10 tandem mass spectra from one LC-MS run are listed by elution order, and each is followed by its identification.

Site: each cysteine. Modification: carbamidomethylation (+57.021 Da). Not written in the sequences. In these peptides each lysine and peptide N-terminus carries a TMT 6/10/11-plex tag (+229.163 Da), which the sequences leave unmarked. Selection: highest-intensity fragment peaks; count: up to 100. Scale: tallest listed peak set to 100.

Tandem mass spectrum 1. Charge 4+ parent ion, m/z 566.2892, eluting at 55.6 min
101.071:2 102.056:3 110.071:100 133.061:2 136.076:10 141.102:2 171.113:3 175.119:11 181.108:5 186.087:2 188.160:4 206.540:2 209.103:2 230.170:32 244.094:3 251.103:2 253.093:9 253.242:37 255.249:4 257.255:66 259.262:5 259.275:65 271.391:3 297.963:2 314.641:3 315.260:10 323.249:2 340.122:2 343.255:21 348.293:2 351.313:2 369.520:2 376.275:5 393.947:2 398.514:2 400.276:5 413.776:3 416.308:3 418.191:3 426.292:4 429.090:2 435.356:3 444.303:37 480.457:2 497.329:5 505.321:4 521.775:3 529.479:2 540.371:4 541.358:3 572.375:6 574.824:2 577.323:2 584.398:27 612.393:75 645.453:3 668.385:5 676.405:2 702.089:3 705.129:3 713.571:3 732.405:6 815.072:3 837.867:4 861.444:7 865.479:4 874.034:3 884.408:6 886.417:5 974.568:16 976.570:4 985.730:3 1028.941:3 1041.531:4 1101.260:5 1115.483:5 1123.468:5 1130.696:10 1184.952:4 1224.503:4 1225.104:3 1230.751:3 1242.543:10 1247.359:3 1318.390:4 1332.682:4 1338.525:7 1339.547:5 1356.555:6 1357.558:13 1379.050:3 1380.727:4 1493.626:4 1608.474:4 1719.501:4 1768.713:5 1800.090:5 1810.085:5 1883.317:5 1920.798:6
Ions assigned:
110.071	Imm-H
612.393	b4
444.303	b2
230.170	tag ion
584.398	a4
343.255	b1
175.119	y1
315.260	a1
136.076	Imm-Y
861.444	y5-NH3
732.405	y4-NH3
572.375	y3-NH3
1041.531	y6
426.292	b2-H2O
102.056	Imm-E
541.358	b3
416.308	a2
101.071	Imm-Q
Suggested sequence: ITPAHDQNDYECGKR, 0.90
PTMs: only the fixed ones
Mass error: +0.5 ppm
Backbone bonds with an ion: 6 of 14
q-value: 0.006
Protein's organism: Mytilus galloprovincialis

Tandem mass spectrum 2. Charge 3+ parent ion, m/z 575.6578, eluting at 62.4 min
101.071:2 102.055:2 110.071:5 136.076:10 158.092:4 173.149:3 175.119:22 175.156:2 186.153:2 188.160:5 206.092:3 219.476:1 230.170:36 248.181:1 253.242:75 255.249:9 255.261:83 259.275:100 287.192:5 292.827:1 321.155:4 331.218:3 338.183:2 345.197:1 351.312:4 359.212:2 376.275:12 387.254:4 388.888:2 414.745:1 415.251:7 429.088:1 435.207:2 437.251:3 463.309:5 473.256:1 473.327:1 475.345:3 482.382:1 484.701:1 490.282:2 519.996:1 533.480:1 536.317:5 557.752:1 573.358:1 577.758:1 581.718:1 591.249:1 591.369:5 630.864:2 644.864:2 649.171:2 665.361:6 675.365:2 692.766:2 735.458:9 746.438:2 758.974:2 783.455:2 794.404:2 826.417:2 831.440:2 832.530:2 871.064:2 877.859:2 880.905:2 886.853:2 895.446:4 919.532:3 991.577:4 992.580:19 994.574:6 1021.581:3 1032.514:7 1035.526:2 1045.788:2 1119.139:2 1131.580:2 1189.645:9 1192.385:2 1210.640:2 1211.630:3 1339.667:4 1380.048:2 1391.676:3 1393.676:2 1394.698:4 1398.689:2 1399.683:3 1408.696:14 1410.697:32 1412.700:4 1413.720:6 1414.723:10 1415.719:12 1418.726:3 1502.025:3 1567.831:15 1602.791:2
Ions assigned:
230.170	tag ion
175.119	y1
136.076	Imm-Y
1189.645	b7
665.361	y5
536.317	y4
895.446	y7
321.155	y2-NH3
158.092	y1-NH3
331.218	a1
437.251	y3
102.055	Imm-E
359.212	b1
794.404	y6
675.365	y10-NH3++
338.183	y2
644.864	b8++
473.256	b3
Suggested sequence: EGGKTEEVVYR, 0.90
PTMs: only the fixed ones
Mass error: +0.3 ppm
Backbone bonds with an ion: 9 of 10
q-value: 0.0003

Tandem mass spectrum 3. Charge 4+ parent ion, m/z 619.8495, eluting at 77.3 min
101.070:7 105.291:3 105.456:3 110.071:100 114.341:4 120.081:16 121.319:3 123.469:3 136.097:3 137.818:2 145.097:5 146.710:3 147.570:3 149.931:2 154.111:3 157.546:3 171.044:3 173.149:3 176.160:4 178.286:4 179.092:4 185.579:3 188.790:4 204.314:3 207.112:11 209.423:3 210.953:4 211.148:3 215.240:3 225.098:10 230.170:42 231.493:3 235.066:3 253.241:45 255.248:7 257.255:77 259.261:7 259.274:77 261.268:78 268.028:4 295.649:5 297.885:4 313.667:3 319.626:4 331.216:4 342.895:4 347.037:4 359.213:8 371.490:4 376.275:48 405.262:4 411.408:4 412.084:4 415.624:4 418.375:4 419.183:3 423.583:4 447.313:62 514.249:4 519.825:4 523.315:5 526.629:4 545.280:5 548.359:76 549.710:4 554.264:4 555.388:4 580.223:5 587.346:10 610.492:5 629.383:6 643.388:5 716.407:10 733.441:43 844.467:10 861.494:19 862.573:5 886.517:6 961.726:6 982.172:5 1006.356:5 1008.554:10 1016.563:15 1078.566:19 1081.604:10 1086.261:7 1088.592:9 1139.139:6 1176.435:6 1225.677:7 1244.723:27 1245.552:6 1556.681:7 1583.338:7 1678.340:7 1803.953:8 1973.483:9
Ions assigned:
110.071	Imm-H
548.359	y3
447.313	y2
376.275	y1
733.441	y5
230.170	tag ion
1244.723	b7
1078.566	y8-NH3
861.494	y6
120.081	Imm-F
587.346	b6++
225.098	int. HS
844.467	y6-NH3
716.407	y5-NH3
359.213	b1
101.070	Imm-Q
523.315	b5++
331.216	a1
Suggested sequence: ELKTDQAHSFQNATAK, 0.99
PTMs: only the fixed ones
Mass error: -0.1 ppm
Backbone bonds with an ion: 9 of 15
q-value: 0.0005
Protein's organism: Mytilus galloprovincialis

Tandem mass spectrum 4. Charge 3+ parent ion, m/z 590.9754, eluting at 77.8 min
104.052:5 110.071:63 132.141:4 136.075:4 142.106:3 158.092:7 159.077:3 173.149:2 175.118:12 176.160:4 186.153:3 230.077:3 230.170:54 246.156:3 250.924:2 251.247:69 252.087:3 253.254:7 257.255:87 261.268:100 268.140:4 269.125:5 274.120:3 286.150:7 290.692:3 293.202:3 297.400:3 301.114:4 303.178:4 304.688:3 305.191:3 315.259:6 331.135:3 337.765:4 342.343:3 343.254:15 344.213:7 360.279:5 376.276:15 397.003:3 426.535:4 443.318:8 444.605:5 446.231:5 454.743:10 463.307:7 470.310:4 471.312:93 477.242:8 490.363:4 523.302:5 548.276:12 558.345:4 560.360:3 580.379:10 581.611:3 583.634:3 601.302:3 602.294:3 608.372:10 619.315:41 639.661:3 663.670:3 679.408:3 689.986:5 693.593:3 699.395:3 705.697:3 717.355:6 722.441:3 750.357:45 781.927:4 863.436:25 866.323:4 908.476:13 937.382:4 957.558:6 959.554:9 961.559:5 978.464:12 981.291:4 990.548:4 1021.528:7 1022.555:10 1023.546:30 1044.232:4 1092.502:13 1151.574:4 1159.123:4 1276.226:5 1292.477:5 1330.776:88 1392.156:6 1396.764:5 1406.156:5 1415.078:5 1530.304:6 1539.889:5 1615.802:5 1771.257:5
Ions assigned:
471.312	b2
110.071	Imm-H
230.170	tag ion
750.357	y7
619.315	y6
863.436	y8
343.254	b1
1092.502	y10
908.476	b6
175.118	y1
548.276	y5
978.464	y9
580.379	a3
454.743	b6++
608.372	b3
443.318	a2
477.242	y4
158.092	y1-NH3
286.150	y2-NH3
315.259	a1
104.052	Imm-M
446.231	b6-NH3++
301.114	int. AND
303.178	y2
679.408	b4
274.120	int. MAA
601.302	y6-H2O
602.294	y6-NH3
304.688	b3++
Suggested sequence: LQHANDLMAASSQR, 0.99
PTMs: only the fixed ones
Mass error: -0.1 ppm
Backbone bonds with an ion: 12 of 13
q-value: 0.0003
Protein's organism: Mytilus galloprovincialis

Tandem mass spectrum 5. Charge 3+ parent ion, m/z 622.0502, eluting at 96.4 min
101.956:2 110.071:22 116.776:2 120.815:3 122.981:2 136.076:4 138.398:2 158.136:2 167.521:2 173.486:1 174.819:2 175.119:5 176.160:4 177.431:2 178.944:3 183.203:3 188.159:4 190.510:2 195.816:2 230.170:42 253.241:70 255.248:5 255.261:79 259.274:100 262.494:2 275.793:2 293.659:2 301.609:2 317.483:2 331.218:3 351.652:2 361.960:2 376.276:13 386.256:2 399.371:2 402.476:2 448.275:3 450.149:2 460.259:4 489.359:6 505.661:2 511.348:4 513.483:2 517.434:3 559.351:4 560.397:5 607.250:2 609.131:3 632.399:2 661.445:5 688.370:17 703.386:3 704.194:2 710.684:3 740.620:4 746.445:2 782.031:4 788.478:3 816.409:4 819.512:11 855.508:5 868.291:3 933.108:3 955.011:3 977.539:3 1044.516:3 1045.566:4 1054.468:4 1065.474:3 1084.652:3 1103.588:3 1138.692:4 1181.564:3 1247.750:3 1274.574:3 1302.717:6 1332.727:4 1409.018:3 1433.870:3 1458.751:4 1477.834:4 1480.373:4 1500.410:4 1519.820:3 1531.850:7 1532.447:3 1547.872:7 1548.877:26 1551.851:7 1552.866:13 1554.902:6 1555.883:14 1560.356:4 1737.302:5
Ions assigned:
230.170	tag ion
688.370	b4
376.276	y1
819.512	y6
489.359	y2
661.445	y4
560.397	y3
460.259	b2
331.218	b1
Suggested sequence: TELDKSATALK, 0.90
PTMs: only the fixed ones
Mass error: +0.1 ppm
Backbone bonds with an ion: 8 of 10
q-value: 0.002
Protein's organism: Mytilus galloprovincialis

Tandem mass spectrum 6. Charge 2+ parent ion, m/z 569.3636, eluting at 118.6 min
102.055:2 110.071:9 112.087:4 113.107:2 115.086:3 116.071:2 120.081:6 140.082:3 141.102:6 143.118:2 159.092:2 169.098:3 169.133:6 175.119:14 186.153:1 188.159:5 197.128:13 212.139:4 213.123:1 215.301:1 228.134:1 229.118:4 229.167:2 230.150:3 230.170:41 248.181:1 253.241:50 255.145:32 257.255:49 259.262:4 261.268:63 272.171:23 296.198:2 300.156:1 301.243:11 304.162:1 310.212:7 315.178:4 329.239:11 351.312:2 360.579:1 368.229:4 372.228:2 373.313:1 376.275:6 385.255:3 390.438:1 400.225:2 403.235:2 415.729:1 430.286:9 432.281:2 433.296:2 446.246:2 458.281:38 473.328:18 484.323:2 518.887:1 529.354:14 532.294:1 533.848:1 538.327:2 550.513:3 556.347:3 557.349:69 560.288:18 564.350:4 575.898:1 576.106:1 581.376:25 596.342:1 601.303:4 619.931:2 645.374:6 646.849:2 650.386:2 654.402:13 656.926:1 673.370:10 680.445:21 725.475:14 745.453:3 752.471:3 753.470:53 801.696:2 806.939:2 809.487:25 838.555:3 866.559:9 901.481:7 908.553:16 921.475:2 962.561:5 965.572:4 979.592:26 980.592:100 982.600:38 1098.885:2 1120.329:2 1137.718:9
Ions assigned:
557.349	b3
753.470	b5
230.170	tag ion
458.281	b2
255.145	y2-NH3
809.487	y7
581.376	y5
272.171	y2
680.445	y6
529.354	a3
175.119	y1
725.475	a5
654.402	b4
329.239	b1
301.243	a1
1137.718	prec
866.559	b6
430.286	a2
310.212	int. PVI
564.350	y5-NH3
368.229	y3-NH3
112.087	Imm-R-NH3
838.555	a6
385.255	y3
296.198	int. VPV
484.323	y4
102.055	Imm-E
Suggested sequence: VEVPVIPR, 0.99
PTMs: only the fixed ones
Mass error: +0.5 ppm
Backbone bonds with an ion: 7 of 7
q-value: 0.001
Protein's organism: Mytilus galloprovincialis

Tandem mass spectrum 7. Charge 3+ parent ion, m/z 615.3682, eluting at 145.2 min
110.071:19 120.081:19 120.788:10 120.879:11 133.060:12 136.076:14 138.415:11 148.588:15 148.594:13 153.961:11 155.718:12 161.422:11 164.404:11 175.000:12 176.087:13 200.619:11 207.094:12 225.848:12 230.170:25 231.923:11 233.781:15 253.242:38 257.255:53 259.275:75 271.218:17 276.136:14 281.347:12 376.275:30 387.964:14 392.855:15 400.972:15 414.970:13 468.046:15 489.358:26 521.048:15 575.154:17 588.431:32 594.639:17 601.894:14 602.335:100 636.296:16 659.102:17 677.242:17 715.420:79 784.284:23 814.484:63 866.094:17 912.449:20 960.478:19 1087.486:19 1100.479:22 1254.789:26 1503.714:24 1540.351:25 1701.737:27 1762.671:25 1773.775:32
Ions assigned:
602.335	b4
715.420	b5
814.484	b6
588.431	y3
376.275	y1
489.358	y2
230.170	tag ion
Suggested sequence: GVTDLVQENAVLK, 0.99
PTMs: only the fixed ones
Mass error: +0.4 ppm
Backbone bonds with an ion: 6 of 12
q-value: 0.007
Protein's organism: Mytilus galloprovincialis

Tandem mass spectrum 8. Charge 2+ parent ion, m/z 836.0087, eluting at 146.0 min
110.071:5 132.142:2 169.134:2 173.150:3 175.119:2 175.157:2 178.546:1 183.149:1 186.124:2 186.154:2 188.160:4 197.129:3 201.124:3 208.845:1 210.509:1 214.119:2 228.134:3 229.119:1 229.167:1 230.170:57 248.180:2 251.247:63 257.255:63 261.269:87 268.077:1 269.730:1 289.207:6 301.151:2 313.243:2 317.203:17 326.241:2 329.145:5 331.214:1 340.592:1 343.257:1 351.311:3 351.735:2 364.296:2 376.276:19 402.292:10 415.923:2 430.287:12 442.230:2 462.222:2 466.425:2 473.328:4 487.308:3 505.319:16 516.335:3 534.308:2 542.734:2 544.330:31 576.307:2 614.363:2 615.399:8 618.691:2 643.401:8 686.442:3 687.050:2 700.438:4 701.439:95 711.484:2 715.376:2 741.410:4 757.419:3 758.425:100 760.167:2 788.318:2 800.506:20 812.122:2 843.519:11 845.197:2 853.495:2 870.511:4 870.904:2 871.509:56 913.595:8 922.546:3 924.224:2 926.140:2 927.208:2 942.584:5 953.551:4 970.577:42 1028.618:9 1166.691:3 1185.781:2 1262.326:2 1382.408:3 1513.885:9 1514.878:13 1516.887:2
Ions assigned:
758.425	b5
701.439	y4
230.170	tag ion
871.509	b6
970.577	b7
544.330	b3
800.506	y5
376.276	y1
317.203	b1
505.319	y2
430.287	b2
843.519	a6
402.292	a2
1028.618	y7
913.595	y6
615.399	a4
643.401	b4
289.207	a1
329.145	int. NVD
942.584	a7
953.551	b7-NH3
201.124	int. DI-CO
197.129	int. VP
228.134	int. LN
1166.691	b9
487.308	y2-H2O
516.335	a3
853.495	b6-H2O
442.230	int. LNVD
169.134	int. VP-CO
214.119	int. NV
186.124	int. NV-CO
229.119	int. DI
Suggested sequence: SLNVDIVPVEK, 0.99
PTMs: only the fixed ones
Mass error: +0.5 ppm
Backbone bonds with an ion: 9 of 10
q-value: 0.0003
Protein's organism: Mytilus galloprovincialis

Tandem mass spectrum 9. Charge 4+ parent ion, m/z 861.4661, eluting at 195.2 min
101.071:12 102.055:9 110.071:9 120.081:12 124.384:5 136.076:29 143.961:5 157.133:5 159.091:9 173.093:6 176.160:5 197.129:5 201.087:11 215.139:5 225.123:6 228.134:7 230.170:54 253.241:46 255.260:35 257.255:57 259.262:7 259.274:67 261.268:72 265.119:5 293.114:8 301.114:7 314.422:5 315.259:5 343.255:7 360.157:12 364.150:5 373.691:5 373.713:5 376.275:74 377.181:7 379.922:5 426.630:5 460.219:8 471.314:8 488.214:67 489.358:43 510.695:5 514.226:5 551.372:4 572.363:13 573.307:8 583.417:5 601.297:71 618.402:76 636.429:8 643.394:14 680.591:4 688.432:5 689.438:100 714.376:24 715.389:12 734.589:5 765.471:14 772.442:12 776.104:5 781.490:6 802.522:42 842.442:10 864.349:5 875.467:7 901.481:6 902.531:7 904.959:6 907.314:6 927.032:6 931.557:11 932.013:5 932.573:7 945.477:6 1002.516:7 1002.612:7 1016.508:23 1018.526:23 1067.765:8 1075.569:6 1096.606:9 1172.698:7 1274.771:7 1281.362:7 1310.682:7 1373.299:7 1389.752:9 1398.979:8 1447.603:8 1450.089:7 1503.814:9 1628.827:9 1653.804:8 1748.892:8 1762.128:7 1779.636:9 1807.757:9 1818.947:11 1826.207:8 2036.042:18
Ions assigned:
689.438	y4
618.402	y3
376.275	y1
230.170	tag ion
489.358	y2
802.522	y5
136.076	Imm-Y
1018.526	b13++
1016.508	b7
2036.042	b13
643.394	b4
572.363	b3
772.442	b5
120.081	Imm-F
101.071	Imm-Q
931.557	y6
102.055	Imm-E
1503.814	y11-H2O
471.314	b2
1002.612	y7
343.255	b1
904.959	b11++
901.481	b6
315.259	a1
364.150	int. YEA
Suggested sequence: LQTAEEDCKFQINIYEAEIAELK, 0.99
PTMs: only the fixed ones
Mass error: +1.2 ppm
Backbone bonds with an ion: 16 of 22
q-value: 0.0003
Protein's organism: Mytilus galloprovincialis

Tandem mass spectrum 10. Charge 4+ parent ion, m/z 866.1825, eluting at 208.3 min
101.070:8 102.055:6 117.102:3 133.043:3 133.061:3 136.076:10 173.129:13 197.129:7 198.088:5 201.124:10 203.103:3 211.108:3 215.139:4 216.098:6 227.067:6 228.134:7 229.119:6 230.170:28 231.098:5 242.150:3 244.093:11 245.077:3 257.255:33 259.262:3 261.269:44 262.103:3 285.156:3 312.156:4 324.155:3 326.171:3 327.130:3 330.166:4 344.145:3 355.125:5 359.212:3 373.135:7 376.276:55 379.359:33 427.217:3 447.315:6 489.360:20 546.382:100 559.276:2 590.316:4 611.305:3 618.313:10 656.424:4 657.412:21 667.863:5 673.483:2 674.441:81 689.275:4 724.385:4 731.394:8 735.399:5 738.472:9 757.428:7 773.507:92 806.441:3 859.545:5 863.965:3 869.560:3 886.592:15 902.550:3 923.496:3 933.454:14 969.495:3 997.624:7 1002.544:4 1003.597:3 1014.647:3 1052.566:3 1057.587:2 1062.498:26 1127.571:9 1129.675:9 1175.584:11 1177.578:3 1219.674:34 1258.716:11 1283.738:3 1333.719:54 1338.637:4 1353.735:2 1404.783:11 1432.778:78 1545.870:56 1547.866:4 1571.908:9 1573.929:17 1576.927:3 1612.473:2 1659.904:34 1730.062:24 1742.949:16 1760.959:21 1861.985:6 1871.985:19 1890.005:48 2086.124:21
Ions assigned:
376.276	y1
230.170	tag ion
1062.498	b7
933.454	b6
1175.584	b8
136.076	Imm-Y
618.313	b3
1127.571	y8
731.394	b4
101.070	Imm-Q
447.315	y2
102.055	Imm-E
735.399	y4
590.316	a3
1338.637	b9
133.043	Imm-C(cam)
806.441	y5
969.495	y6
1353.735	y10
Suggested sequence: DCILSDEIYCPPETSVLLASYACQAK, 0.90
PTMs: only the fixed ones
Mass error: +1.1 ppm
Backbone bonds with an ion: 13 of 25
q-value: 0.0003
Protein's organism: Mytilus galloprovincialis

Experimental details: The specimen is from Mytilus galloprovincialis. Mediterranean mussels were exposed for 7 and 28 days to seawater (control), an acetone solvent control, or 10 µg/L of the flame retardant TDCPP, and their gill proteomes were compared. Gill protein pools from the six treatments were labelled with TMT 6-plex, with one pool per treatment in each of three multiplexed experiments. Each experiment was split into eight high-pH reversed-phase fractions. Sample details: run type: fraction series; material: gills; mixed conditions: control, solvent control (acetone) and TDCPP 10 µg/L at 7 and 28 days; extract: high pH reversed-phase peptide fraction; fraction: fraction 5. The protease used was trypsin. The instrument in this experiment was LTQ Orbitrap Elite.